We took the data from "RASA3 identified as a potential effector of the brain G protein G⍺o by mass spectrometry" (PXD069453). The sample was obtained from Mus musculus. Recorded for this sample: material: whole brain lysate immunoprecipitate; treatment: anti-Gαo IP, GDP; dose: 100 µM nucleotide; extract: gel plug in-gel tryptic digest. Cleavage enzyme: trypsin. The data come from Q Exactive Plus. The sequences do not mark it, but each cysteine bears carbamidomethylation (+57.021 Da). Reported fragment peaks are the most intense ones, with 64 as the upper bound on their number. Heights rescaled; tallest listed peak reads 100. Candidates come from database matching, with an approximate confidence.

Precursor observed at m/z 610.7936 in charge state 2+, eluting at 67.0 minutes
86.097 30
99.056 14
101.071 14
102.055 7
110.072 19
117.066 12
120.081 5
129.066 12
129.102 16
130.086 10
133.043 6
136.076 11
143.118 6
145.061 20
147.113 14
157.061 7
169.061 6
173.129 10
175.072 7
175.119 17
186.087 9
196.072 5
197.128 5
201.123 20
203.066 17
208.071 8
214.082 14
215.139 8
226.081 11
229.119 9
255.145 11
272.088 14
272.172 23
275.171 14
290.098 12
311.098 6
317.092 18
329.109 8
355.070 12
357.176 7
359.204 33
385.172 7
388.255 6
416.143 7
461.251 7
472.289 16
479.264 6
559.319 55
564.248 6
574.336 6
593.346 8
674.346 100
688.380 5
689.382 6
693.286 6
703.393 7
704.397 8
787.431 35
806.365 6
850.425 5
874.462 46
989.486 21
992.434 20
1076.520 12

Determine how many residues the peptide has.
Residues: 12.

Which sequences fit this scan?
GSSDSLDSLSPR
Confidence: 0.99

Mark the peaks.
674.346: y6
559.319: y5
874.462: y8
787.431: y7
359.204: y3
86.097: immonium L/I
272.172: y2
989.486: y9
201.123: int SL
145.061: b2
203.066: int SD
175.119: y1
472.289: y4
214.082: b3-H2O
272.088: int SSD-H2O
1076.520: y10
290.098: int SSD
117.066: a2
255.145: y2-NH3
173.129: int SL-CO
329.109: b4-H2O
416.143: b5-H2O
157.061: int SS-H2O
175.072: int SS
Looks chimeric with: VEGELEEMER/2 at m/z 610.78, with b2 229.119, y4 564.248, y5 693.286, y6 806.365, y8 992.434